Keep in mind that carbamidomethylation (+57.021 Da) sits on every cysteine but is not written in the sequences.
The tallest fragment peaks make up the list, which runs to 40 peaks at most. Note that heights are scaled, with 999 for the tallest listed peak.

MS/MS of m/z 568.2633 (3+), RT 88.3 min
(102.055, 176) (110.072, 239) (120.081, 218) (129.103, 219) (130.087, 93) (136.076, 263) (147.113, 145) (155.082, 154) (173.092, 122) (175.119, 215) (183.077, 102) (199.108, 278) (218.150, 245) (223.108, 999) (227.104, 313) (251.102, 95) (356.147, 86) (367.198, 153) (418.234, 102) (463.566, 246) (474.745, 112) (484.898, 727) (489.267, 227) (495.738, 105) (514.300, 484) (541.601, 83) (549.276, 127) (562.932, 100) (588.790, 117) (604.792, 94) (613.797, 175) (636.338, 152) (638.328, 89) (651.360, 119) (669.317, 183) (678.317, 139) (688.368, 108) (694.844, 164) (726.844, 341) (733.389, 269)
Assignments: 223.108 = a2, 484.898 = y12^3, 514.300 = y4, 726.844 = y12^2, 227.104 = internal PE, 199.108 = internal PE-28, 136.076 = immonium Y, 110.072 = immonium H, 175.119 = y1, 669.317 = y11-18^2, 102.055 = immonium E, 613.797 = y10^2, 694.844 = y12-64^2, 678.317 = y11^2, 549.276 = y9^2, 651.360 = y5, 251.102 = b2, 604.792 = y10-18^2, 356.147 = internal PEE
ID: SYPEEGLEM[+15.9949]HPLER
ID confidence: 0.99
Close rivals: nothing close
Mods: oxidation on M9
Theoretical neutral mass: 1701.7668 Da
Mass error: +0.7 ppm
Cleavages seen: 7 of 13
Protein match: Insulin receptor substrate 1 (IRS1, P35568)
Protein's organism: Homo sapiens
Observed mass: 1701.768 Da

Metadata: Species sampled: Homo sapiens. Sample details: method: Q Exactive, LC-MS/MS. Peptides were generated by digestion with trypsin. Which fragmentation method? HCD.